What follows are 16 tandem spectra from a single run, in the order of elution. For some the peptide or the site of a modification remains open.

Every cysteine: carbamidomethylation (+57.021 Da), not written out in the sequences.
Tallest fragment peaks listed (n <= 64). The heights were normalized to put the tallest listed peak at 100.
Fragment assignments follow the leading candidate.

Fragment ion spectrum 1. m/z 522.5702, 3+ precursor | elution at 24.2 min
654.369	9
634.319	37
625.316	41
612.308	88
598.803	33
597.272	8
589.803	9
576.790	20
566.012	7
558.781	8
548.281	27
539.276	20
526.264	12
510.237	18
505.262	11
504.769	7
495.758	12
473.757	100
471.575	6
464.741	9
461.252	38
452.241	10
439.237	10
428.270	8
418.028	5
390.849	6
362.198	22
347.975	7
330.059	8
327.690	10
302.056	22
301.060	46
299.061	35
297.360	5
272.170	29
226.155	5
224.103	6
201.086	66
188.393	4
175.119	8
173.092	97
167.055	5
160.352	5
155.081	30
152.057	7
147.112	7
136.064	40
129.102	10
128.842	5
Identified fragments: 175.12 (y1); 272.17 (y2); 428.27 (y3); 654.37 (y5); 327.69 (y5^2); 510.24 (y8^2); 597.27 (y10^2); 201.09 (b2); 362.20 (y6-H3PO4^2); 461.25 (y8-H3PO4^2); 504.77 (y9-H3PO4^2); 548.28 (y10-H3PO4^2); 598.80 (y11-H3PO4^2); 634.32 (y12-H3PO4^2); 173.09 (a2)
Candidate: AEATSSPTS[Phospho]PERPR 0.98
Share of listed intensity explained: 40% | From protein: Multiple myeloma tumor-associated protein 2 (MMTAG2, Q9BU76)

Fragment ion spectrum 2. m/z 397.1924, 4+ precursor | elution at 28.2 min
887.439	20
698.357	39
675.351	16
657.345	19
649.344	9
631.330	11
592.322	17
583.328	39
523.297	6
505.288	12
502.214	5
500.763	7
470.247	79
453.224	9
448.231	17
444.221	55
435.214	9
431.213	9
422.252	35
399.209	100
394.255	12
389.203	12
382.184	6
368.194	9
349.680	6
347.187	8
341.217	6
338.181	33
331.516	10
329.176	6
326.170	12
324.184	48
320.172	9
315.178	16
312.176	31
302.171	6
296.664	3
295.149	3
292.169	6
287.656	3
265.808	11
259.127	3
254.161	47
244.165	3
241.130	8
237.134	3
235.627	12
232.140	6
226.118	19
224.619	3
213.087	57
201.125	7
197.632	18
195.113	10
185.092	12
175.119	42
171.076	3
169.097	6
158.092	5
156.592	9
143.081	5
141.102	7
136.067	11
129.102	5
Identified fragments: 175.12 (y1); 312.18 (y2); 156.59 (y2^2); 399.21 (y3); 470.25 (y4); 235.63 (y4^2); 583.33 (y5); 292.17 (y5^2); 195.11 (y5^3); 698.36 (y6); 349.68 (y6^2); 265.81 (y7^3); 254.16 (b2); 422.25 (b4); 523.30 (b5); 502.21 (b9^2); 158.09 (y1-NH3); 295.15 (y2-NH3); 382.18 (y3-NH3); 453.22 (y4-NH3); 389.20 (y7-H2O^2); 237.13 (b2-NH3); 505.29 (b5-H2O); 592.32 (b6-H3PO4); 296.66 (b6-H3PO4^2); 347.19 (b7-H3PO4^2); 394.26 (a4); 141.10 (internal PA-CO); 169.10 (internal PA); 185.09 (internal PD-CO); 213.09 (internal PD); 326.17 (internal PDL)
Candidate: PRPATS[Phospho]TPDLASHR 0.80 or PRPATST[Phospho]PDLASHR 0.20
From protein: Tyrosine-protein phosphatase non-receptor type 14 (PTPN14, Q15678)

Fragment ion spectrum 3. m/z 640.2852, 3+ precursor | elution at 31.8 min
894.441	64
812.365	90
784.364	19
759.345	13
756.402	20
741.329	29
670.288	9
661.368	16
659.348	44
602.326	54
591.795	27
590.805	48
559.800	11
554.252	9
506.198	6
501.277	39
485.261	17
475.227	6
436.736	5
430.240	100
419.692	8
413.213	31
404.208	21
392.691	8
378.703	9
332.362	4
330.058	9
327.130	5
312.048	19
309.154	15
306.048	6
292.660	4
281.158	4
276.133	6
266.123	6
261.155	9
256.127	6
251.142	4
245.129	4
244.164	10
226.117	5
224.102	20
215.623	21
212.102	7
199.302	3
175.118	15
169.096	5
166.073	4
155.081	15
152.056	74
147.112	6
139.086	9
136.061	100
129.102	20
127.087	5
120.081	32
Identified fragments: 175.12 (y1); 430.24 (y4); 215.62 (y4^2); 501.28 (y5); 251.14 (y5^2); 602.33 (y6); 659.35 (y7); 756.40 (y8); 378.70 (y8^2); 741.33 (b7); 812.37 (b8); 413.21 (y4-NH3); 292.66 (y6-H2O^2); 127.09 (internal PG-CO); 155.08 (internal PG); 169.10 (internal AP); 226.12 (internal GAP); 256.13 (internal APS); 266.12 (internal HGA); 276.13 (internal FQ); 120.08 (imm(F))
Candidate: AAFQEHGAPSS[Phospho]PGTAPASR 0.65 or AAFQEHGAPS[Phospho]SPGTAPASR 0.25
From protein: Membrane-associated phosphatidylinositol transfer protein 2 (PITPNM2, Q9BZ72)

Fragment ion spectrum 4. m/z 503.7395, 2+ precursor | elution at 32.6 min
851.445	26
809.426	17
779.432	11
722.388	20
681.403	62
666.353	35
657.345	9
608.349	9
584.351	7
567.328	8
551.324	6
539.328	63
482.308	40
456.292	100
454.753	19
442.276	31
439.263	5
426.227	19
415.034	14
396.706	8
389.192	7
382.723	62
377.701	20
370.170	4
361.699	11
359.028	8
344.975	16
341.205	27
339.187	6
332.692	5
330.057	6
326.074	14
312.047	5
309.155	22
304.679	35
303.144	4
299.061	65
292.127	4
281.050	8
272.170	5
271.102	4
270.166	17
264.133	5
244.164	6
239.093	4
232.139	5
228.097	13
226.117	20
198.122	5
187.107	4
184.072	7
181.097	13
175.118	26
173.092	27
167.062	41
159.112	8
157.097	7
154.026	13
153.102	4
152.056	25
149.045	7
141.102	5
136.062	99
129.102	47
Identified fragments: 175.12 (y1); 456.29 (y4); 584.35 (y5); 681.40 (y6); 341.21 (y6^2); 326.07 (b3); 439.26 (y4-NH3); 567.33 (y5-NH3); 332.69 (y6-NH3^2); 382.72 (y7-H3PO4^2); 228.10 (b3-H3PO4); 454.75 (precursor-H3PO4^2)
Candidate: SGT[Phospho]PQPALR 0.90 or S[Phospho]GTPQPALR 0.05
Share of listed intensity explained: 28% | From protein: Pleckstrin homology-like domain family B member 2 (PHLDB2, Q86SQ0)

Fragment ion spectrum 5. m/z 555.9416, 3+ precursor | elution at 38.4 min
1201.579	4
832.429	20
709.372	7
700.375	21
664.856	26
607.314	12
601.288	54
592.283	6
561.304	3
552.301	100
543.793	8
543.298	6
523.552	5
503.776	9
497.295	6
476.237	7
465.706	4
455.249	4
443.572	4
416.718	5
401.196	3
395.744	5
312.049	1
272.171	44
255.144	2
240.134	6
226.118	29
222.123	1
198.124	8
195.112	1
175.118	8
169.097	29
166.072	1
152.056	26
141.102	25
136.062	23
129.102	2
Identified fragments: 175.12 (y1); 272.17 (y2); 1201.58 (y10); 601.29 (y10^2); 169.10 (b2); 240.13 (b3); 255.14 (y2-NH3); 497.30 (y4-H3PO4); 709.37 (y6-H3PO4); 455.25 (y8-H3PO4^2); 503.78 (y9-H3PO4^2); 552.30 (y10-H3PO4^2); 592.28 (y10-H2O^2); 664.86 (y12-H3PO4^2); 700.38 (y13-H3PO4^2); 222.12 (b3-H2O); 141.10 (a2); 195.11 (internal PP); 198.12 (internal PQ-CO); 226.12 (internal PQ)
Candidate: APAPQPPSLPDRS[Phospho]PR 0.98
Share of listed intensity explained: 74% | From protein: Synaptopodin (SYNPO, Q8N3V7)

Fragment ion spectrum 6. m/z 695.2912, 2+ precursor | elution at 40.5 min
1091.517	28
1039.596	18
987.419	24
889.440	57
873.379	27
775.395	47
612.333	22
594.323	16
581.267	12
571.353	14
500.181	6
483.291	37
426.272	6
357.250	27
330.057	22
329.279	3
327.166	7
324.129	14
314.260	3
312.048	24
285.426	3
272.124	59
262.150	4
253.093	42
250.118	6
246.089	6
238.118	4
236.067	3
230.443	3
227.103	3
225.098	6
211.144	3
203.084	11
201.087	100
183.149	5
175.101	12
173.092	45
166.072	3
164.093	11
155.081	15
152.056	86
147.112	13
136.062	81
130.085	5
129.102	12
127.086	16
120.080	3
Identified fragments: 147.11 (y1); 357.25 (y3); 581.27 (y5); 873.38 (y7); 987.42 (y8); 201.09 (b2); 272.12 (b3); 129.10 (y1-H2O); 130.09 (y1-NH3); 426.27 (y4-H3PO4); 483.29 (y5-H3PO4); 612.33 (y6-H3PO4); 775.40 (y7-H3PO4); 889.44 (y8-H3PO4); 1091.52 (y10-H3PO4); 500.18 (b5-NH3); 173.09 (a2); 183.15 (internal PI-CO); 203.08 (internal AM); 211.14 (internal PI); 246.09 (internal MN)
Candidate: AEAMNYEGS[Phospho]PIK 0.99
Share of listed intensity explained: 57% | From protein: Nucleophosmin (NPM1, P06748)

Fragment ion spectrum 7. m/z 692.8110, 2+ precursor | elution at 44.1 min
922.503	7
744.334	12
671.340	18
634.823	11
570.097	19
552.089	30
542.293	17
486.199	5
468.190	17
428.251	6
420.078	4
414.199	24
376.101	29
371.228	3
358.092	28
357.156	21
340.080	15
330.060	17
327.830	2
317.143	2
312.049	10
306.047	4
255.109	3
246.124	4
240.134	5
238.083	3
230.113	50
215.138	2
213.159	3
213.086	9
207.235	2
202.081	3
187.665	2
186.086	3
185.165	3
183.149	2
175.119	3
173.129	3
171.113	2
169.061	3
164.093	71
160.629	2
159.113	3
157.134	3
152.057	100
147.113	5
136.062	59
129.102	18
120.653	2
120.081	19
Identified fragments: 230.11 (y2); 317.14 (y3); 414.20 (y4); 542.29 (y5); 671.34 (y6); 186.09 (b2); 213.09 (y2-NH3); 169.06 (b2-NH3); 255.11 (b3-H3PO4); 371.23 (internal IEK); 120.08 (imm(F))
Candidate: QGS[Phospho]FTIEKPSPN 0.55 or QGSFT[Phospho]IEKPSPN 0.45
From protein: Centrosomal protein of 170 kDa (CEP170, Q5SW79)

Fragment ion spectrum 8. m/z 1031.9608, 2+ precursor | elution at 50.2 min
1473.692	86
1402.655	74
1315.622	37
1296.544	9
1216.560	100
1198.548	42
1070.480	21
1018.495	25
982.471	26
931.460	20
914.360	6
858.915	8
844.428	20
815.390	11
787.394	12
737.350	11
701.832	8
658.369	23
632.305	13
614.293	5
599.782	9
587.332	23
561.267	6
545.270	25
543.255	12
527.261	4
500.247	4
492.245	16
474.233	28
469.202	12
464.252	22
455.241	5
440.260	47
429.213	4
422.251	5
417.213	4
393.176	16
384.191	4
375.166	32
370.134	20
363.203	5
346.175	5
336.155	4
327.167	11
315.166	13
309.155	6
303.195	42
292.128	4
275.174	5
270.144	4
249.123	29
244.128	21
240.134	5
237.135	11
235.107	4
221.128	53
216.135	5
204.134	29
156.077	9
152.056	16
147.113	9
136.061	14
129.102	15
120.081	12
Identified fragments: 147.11 (y1); 204.13 (y2); 440.26 (y4); 587.33 (y5); 658.37 (y6); 844.43 (y8); 931.46 (y9); 1018.50 (y10); 249.12 (b2); 336.16 (b3); 393.18 (b4); 492.25 (b5); 129.10 (y1-H2O); 422.25 (y4-H2O); 1216.56 (y12-H3PO4); 1315.62 (y13-H3PO4); 1402.66 (y14-H3PO4); 701.83 (y14-H3PO4^2); 1473.69 (y15-H3PO4); 737.35 (y15-H3PO4^2); 815.39 (y17-H3PO4^2); 858.92 (y18-H3PO4^2); 375.17 (b4-H2O); 474.23 (b5-H2O); 545.27 (b6-H2O); 632.31 (b7-H2O); 221.13 (a2); 464.25 (a5); 235.11 (internal FS); 237.14 (internal HV); 244.13 (internal SGV); 292.13 (internal FSG); 315.17 (internal SGVA); 455.24 (internal AFHV); 120.08 (imm(F))
Candidate: TFSGVASVES[Phospho]SSGEAFHVGK 0.60 or TFSGVASVESS[Phospho]SGEAFHVGK 0.35
From protein: Alpha-2-HS-glycoprotein (AHSG, P12763)

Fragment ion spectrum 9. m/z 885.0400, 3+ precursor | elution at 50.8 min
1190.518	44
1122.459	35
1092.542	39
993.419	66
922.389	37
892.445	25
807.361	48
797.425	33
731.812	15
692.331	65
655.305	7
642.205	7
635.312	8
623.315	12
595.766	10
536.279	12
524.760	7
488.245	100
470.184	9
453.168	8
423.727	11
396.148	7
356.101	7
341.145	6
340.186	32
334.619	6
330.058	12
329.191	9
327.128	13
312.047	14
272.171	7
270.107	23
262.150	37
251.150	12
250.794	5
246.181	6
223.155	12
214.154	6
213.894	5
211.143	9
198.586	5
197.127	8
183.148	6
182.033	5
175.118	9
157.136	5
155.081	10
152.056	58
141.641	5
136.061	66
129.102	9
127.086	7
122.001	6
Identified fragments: 175.12 (y1); 262.15 (y2); 488.25 (y4); 635.31 (y5); 692.33 (y6); 807.36 (y7); 922.39 (y8); 993.42 (y9); 1122.46 (y10); 731.81 (y14^2); 251.15 (b2); 536.28 (b5); 623.32 (b6); 892.45 (b9-H3PO4); 223.16 (a2); 127.09 (internal GP-CO); 155.08 (internal GP); 270.11 (internal PGD); 327.13 (internal GPGD); 341.15 (internal PGDA); 470.18 (internal PGDAE)
Candidate: HIGLDSS[Phospho]SIGSGPGDAEADDGFPESR 0.45 or HIGLDSSS[Phospho]IGSGPGDAEADDGFPESR 0.30 or HIGLDSSSIGS[Phospho]GPGDAEADDGFPESR 0.10 or HIGLDS[Phospho]SSIGSGPGDAEADDGFPESR 0.10
From protein: Rho-associated protein kinase 2 (ROCK2, O75116)

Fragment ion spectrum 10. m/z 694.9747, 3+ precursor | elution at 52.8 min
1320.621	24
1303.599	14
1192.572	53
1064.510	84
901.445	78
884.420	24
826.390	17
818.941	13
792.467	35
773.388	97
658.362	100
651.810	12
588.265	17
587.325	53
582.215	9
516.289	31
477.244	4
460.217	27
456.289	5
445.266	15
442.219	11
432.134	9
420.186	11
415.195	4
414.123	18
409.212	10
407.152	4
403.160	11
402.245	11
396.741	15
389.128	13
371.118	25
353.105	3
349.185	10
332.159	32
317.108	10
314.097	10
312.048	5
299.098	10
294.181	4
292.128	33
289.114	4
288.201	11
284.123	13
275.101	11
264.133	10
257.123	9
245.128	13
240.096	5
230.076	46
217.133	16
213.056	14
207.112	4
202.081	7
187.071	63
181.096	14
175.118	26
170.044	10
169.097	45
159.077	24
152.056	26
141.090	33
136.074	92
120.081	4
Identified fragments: 175.12 (y1); 288.20 (y2); 402.25 (y3); 516.29 (y4); 587.33 (y5); 658.36 (y6); 773.39 (y7); 901.45 (y8); 1064.51 (y9); 1192.57 (y10); 1320.62 (y11); 826.39 (y14^2); 230.08 (b2); 317.11 (b3); 432.13 (b4); 884.42 (y8-NH3); 442.22 (y8-H2O^2); 1303.60 (y11-NH3); 651.81 (y11-H2O^2); 299.10 (b3-H2O); 414.12 (b4-H2O); 582.22 (b6-H2O); 202.08 (a2); 289.11 (a3); 159.08 (internal DA-CO); 169.10 (internal PA); 187.07 (internal DA); 257.12 (internal QQ); 264.13 (internal YQ-CO); 284.12 (internal DPA); 292.13 (internal YQ); 332.16 (internal PAY); 407.15 (internal YQD); 420.19 (internal YQQ); 460.22 (internal PAYQ); 136.07 (imm(Y))
Candidate: [Carbamyl]-GESDPAYQQYQDAANNLR 0.75 or something else 0.25

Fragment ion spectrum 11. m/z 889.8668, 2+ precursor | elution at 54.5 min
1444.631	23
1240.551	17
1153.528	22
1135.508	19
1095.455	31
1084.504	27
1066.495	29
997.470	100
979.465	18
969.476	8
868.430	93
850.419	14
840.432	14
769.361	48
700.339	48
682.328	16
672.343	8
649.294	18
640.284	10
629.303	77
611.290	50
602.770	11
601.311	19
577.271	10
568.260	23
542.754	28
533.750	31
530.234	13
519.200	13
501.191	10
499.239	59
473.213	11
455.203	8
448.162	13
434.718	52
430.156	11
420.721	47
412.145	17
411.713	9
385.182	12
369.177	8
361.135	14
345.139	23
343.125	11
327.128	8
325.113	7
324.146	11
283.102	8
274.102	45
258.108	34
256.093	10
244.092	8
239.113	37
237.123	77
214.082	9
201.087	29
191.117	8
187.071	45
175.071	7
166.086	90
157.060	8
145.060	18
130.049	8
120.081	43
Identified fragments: 166.09 (y1); 237.12 (y2); 239.11 (b2); 473.21 (b4); 530.23 (b5); 629.30 (b6); 700.34 (b7); 1095.46 (b10); 455.20 (b4-H2O); 611.29 (b6-H2O); 682.33 (b7-H2O); 769.36 (b8-H3PO4); 385.18 (b8-H3PO4^2); 868.43 (b9-H3PO4); 434.72 (b9-H3PO4^2); 997.47 (b10-H3PO4); 499.24 (b10-H3PO4^2); 1084.50 (b11-H3PO4); 542.75 (b11-H3PO4^2); 1444.63 (b15-H3PO4); 601.31 (a6); 672.34 (a7); 145.06 (internal SG); 157.06 (internal SS-H2O); 175.07 (internal SS); 187.07 (internal GE); 201.09 (internal EA); 256.09 (internal SGE-H2O); 258.11 (internal GEA); 274.10 (internal SGE); 345.14 (internal SGEA); 361.14 (internal SSGE); 120.08 (imm(F))
Candidate: HTFSGVAS[Phospho]VESSSGEAF 0.99
Share of listed intensity explained: 73% | From protein: Alpha-2-HS-glycoprotein (AHSG, P12763)

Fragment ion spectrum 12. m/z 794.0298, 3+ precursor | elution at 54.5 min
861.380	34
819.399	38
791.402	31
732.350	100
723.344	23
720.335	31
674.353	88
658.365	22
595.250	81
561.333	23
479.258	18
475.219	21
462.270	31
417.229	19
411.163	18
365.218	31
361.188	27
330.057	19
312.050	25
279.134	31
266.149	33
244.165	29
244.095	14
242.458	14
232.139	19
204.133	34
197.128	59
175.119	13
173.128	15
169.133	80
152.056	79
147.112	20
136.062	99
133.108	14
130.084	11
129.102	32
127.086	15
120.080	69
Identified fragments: 147.11 (y1); 244.17 (y2); 411.16 (y3); 595.25 (y5); 475.22 (y9^2); 197.13 (b2); 365.22 (b4); 462.27 (b5); 561.33 (b6); 129.10 (y1-H2O); 130.08 (y1-NH3); 732.35 (y15-H3PO4^2); 169.13 (a2); 266.15 (internal PPA)
Candidate: VPPAPVPCPPPS[Phospho]PGPSAVPSS[Phospho]PK as its M+1 isotope 0.70 or VPPAPVPCPPPSPGPS[Phospho]AVPSS[Phospho]PK as its M+1 isotope 0.10 or VPPAPVPCPPPS[Phospho]PGPSAVPS[Phospho]SPK as its M+1 isotope 0.10
From protein: BAG family molecular chaperone regulator 3 (BAG3, O95817)

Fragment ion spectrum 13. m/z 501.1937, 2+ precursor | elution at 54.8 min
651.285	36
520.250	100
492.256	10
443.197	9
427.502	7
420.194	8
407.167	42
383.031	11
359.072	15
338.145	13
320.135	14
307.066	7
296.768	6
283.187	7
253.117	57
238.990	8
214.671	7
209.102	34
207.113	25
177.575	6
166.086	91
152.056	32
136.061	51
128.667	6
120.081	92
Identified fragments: 166.09 (y1); 253.12 (y2); 209.10 (b2); 338.15 (b3); 320.14 (b3-H2O); 407.17 (b4-H3PO4); 520.25 (b5-H3PO4); 651.29 (b6-H3PO4); 120.08 (imm(F))
Candidate: HAES[Phospho]IMSF 0.99
Share of listed intensity explained: 69% | From protein: Cdc42 effector protein 4 (CDC42EP4, Q9H3Q1)

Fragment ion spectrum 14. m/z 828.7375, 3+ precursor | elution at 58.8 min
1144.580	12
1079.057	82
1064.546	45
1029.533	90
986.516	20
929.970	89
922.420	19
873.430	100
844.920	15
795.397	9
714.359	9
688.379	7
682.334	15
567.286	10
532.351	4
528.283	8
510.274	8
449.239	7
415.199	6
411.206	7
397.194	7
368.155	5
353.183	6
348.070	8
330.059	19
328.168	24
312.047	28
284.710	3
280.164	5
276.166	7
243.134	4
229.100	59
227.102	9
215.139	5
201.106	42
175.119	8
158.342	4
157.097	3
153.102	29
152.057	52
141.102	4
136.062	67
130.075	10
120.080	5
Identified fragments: 175.12 (y1); 276.17 (y2); 567.29 (y5); 922.42 (y18^2); 229.10 (b2); 328.17 (b3); 415.20 (b4); 528.28 (b5); 130.08 (y2-NH3^2); 844.92 (y17-H3PO4^2); 873.43 (y18-H3PO4^2); 929.97 (y19-H3PO4^2); 986.52 (y20-H3PO4^2); 397.19 (b4-H2O); 510.27 (b5-H2O); 201.11 (a2); 120.08 (imm(F))
Candidate: PMVSLLGSGRPTGS[Phospho]PLSAEFSGTR 0.80 or PMVSLLGSGRPT[Phospho]GSPLSAEFSGTR 0.05 or something else 0.15
From protein: Tensin-3 (TNS3, Q68CZ2)

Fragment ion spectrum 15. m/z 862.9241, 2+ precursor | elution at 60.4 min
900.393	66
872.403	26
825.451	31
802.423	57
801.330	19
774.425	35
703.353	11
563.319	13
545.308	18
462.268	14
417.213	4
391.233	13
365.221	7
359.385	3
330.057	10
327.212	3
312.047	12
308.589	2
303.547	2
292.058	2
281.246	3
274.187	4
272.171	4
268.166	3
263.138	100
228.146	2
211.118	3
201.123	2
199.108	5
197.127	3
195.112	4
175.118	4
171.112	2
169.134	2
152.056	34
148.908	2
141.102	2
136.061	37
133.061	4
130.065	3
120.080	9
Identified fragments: 263.14 (y2); 825.45 (y8); 228.15 (b2); 327.21 (b3); 801.33 (b7); 900.39 (b8); 417.21 (y4-H2O); 211.12 (b2-NH3); 703.35 (b7-H3PO4); 802.42 (b8-H3PO4); 872.40 (a8); 169.13 (internal VP-CO); 171.11 (internal VA); 195.11 (internal PP); 197.13 (internal VP); 199.11 (internal TP); 268.17 (internal PVA); 391.23 (internal VPPP); 462.27 (internal PPPVA); 563.32 (internal PPPVAT); 120.08 (imm(F))
Candidate: ARVS[Phospho]SGYVPPPVATPF 0.45 or ARVSS[Phospho]GYVPPPVATPF 0.35 or something else 0.20

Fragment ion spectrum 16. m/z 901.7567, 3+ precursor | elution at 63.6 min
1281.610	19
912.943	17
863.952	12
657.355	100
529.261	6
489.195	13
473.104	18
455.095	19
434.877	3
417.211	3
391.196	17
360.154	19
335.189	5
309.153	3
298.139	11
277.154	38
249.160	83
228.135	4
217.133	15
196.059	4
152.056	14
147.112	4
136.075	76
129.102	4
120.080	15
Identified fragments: 147.11 (y1); 335.19 (y3); 657.36 (y6); 1281.61 (y11); 912.94 (y16^2); 277.15 (b2); 391.20 (b3); 129.10 (y1-H2O); 863.95 (y16-H3PO4^2); 249.16 (a2); 228.14 (internal LN); 298.14 (internal PEA); 360.15 (internal PFD); 489.20 (internal PFDE); 120.08 (imm(F)); 136.08 (imm(Y))
Candidate: YLNPFDEPEAFVTIKDS[Phospho]PPQSTK 0.85 or something else 0.15
Share of listed intensity explained: 84% | From protein: EH domain-binding protein 1 (EHBP1, Q8NDI1)

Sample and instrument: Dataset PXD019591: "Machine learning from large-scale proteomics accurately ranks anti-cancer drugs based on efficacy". Species sampled: Homo sapiens. Recorded for this sample: material: cancer cell line. Digestion of the proteins employed trypsin. Instrument | Q Exactive Plus.